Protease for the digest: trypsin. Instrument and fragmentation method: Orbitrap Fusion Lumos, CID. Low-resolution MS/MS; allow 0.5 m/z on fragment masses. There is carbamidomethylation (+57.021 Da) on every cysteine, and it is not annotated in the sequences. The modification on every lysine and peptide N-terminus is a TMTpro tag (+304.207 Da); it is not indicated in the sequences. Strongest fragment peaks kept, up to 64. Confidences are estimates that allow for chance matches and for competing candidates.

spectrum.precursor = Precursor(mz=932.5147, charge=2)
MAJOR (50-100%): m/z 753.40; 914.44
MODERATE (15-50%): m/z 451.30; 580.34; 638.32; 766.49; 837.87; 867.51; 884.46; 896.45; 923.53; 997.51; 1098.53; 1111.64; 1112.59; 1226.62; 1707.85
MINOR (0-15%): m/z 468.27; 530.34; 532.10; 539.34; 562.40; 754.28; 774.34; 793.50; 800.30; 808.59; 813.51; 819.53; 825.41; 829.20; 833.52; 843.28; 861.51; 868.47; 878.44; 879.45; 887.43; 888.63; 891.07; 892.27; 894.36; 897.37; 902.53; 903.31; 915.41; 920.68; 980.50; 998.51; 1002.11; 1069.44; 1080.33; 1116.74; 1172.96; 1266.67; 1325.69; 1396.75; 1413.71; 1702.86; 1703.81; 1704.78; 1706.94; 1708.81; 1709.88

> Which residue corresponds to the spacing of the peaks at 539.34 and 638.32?
The separation is 98.98, consistent with valine (V) at residue mass 99.07.

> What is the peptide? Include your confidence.
YAVDMLTWEK (99%)

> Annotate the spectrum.
b4 (753.40), y6 (1111.64), y1 (451.30), y4 (867.51), y7 (1226.62), b6 (997.51), parent-H2O²⁺ (923.53), y3 (766.49), b5 (884.46), b3 (638.32), b7 (1098.53), y2 (580.34), y6 M+1 (1112.59), b9 (1413.71), b1 (468.27), b2 (539.34), y5 (980.50), y9 (1396.75), b4 M+1 (754.28), y8 (1325.69), b6 M+1 (998.51), b8-H2O (1266.67), y2-H2O (562.40), y4 M+1 (868.47)

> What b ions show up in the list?
b1, b2, b3, b4, b5, b6, b7 and b9.

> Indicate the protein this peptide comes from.
E3 ubiquitin-protein ligase (Ubr2, D5MTH0), residues 201 to 210.

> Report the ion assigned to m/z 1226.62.
At m/z 1226.62 the ion is y7, which denotes the last 7 residues (DMLTWEK), charge 1+.

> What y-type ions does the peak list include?
y1, y2, y3, y4, y5, y6, y7, y8 and y9.